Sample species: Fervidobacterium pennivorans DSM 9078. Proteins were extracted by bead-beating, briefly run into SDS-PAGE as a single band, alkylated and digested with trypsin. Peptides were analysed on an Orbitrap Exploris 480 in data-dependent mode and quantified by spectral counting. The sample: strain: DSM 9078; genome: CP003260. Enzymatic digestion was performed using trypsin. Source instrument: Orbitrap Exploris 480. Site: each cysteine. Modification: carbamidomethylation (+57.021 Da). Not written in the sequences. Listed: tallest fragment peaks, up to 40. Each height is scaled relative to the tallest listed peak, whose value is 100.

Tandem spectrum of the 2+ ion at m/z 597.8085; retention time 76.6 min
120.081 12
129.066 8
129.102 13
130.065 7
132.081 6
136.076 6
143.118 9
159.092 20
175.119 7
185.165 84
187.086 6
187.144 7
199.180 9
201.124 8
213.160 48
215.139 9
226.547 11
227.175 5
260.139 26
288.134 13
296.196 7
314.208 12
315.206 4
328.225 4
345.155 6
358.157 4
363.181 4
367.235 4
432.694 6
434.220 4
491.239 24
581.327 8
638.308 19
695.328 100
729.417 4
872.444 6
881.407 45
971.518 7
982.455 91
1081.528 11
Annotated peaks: y1 +R 175.119, y3 +MG 363.181, y4 +A 434.220, y5 +G 491.239, y6 +F 638.308, y7 +G 695.328, y8 +W 881.407, y9 +T 982.455, y10 +V 1081.528, b2 +IV 213.160, b3 +T 314.208, y8-NH3++ 432.694, b3-H2O 296.196, a2 185.165, int(GA) 129.066, int(VT) 201.124, int(TW-CO) 260.139, int(TW) 288.134, int(TWG) 345.155, Imm-F 120.081, Imm-W 159.092
Proposed peptide: IVTWGFGAMGR - 99%
Molecular formula: C55H83N15O13S
Monoisotopic mass: 1193.6015 Da
Intensity explained: 81%
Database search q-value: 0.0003
Protein: Uncharacterized protein (Ferpe_1990, H9UEU5)
Measured neutral mass: 1193.602 Da